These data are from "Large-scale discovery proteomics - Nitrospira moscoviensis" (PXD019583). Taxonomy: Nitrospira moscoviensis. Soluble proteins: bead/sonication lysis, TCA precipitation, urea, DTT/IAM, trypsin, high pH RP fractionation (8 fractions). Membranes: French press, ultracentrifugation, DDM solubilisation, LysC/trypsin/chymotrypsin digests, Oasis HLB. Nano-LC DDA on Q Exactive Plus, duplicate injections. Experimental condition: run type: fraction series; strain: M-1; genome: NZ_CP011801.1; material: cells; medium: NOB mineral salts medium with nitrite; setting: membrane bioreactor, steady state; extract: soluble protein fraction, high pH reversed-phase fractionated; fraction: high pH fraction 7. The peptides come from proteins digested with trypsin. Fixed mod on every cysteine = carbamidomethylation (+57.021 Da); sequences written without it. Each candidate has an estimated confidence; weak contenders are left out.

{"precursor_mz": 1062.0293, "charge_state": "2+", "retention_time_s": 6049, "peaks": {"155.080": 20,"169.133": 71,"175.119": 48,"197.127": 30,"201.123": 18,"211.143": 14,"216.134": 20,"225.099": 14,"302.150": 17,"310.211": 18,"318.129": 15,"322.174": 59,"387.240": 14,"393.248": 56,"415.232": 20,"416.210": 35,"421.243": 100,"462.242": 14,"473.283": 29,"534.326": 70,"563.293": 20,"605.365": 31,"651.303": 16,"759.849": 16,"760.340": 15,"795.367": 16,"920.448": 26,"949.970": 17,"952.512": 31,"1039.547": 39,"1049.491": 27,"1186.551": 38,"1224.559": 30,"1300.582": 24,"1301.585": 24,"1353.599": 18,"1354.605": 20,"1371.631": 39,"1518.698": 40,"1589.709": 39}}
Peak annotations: 175.119 -> y1 +R | 462.242 -> y3 +WT | 563.293 -> y4 +T | 920.448 -> y7 +EVE | 1049.491 -> y8 +E | 1186.551 -> y9 +H | 1300.582 -> y10 +N | 1371.631 -> y11 +A | 1518.698 -> y12 +F | 759.849 -> y12++ | 1589.709 -> y13 +A | 795.367 -> y13++ | 949.970 -> y16++ +PVL | 322.174 -> b3 +[-17.0265]-QLP | 421.243 -> b4 +V | 534.326 -> b5 +L | 605.365 -> b6 +A | 1353.599 -> y11-H2O | 1354.605 -> y11-NH3 | 197.127 -> a2 | 393.248 -> a4 | 211.143 -> internal LP | 310.211 -> internal LPV | 1301.585 -> y10 isotope
Assignment: [-17.0265]-QLPVLAFANHEEVETWTR
Posterior probability: 99%
Molecular formula: C97H143N25O29
Error: -2.0 ppm
Bonds covered: 13 of 17
Taxon: Nitrospira moscoviensis
Order not fixed by the main ion series: Q1-L2, E12-E14, W16-T17